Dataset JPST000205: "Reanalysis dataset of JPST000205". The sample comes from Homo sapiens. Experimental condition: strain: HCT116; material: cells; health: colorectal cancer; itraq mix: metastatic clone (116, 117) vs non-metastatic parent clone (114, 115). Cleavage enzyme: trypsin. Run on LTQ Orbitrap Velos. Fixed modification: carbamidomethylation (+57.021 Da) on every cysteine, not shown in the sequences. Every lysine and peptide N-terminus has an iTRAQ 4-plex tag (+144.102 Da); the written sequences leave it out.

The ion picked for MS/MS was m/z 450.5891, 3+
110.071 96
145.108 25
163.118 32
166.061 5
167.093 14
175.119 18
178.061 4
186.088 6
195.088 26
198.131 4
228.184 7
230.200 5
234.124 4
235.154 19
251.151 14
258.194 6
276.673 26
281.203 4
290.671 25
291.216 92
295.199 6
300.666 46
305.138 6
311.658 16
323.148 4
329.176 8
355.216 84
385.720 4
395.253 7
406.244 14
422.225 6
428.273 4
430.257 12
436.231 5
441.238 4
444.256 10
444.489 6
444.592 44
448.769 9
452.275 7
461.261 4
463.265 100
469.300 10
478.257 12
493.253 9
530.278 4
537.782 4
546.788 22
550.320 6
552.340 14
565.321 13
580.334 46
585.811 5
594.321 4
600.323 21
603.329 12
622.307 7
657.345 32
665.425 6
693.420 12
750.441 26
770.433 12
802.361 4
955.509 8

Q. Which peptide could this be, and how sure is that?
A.
1. LHGQLGHGDK	0.99

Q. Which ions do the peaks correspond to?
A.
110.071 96 immonium H
145.108 25 cleaved tag
163.118 32 ?
166.061 5 ?
167.093 14 internal HG-CO
175.119 18 ?
178.061 4 ?
186.088 6 internal GQ
195.088 26 internal HG
198.131 4 b2++
228.184 7 ?
230.200 5 a1+
234.124 4 ?
235.154 19 ?
251.151 14 ?
258.194 6 b1+
276.673 26 ?
281.203 4 ?
290.671 25 b4++
291.216 92 y1+
295.199 6 ?
300.666 46 y4++
305.138 6 ?
311.658 16 ?
323.148 4 internal HGQ
329.176 8 y5++
355.216 84 ?
385.720 4 y6++
395.253 7 b2+
406.244 14 y2+
422.225 6 ?
428.273 4 ?
430.257 12 ?
436.231 5 internal HGQL
441.238 4 y7-NH3++
444.256 10 b7++
444.489 6 ?
444.592 44 ?
448.769 9 ?
452.275 7 b3+
461.261 4 ?
463.265 100 y3+
469.300 10 ?
478.257 12 y8++
493.253 9 ?
530.278 4 b9++
537.782 4 y9-H2O++
546.788 22 y9++
550.320 6 ?
552.340 14 a4+
565.321 13 ?
580.334 46 b4+
585.811 5 ?
594.321 4 ?
600.323 21 y4+
603.329 12 ?
622.307 7 ?
657.345 32 y5+
665.425 6 a5+
693.420 12 b5+
750.441 26 b6+
770.433 12 y6+
802.361 4 ?
955.509 8 y8+

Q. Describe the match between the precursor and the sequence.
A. From the calculated m/z, 450.5891, an error of 0.0 ppm follows.

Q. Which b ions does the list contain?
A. b1, b2, b3, b4, b5, b6, b7 and b9.

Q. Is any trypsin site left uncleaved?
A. No missed sites.

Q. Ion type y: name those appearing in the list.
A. y1, y2, y3, y4, y5, y6, y8 and y9.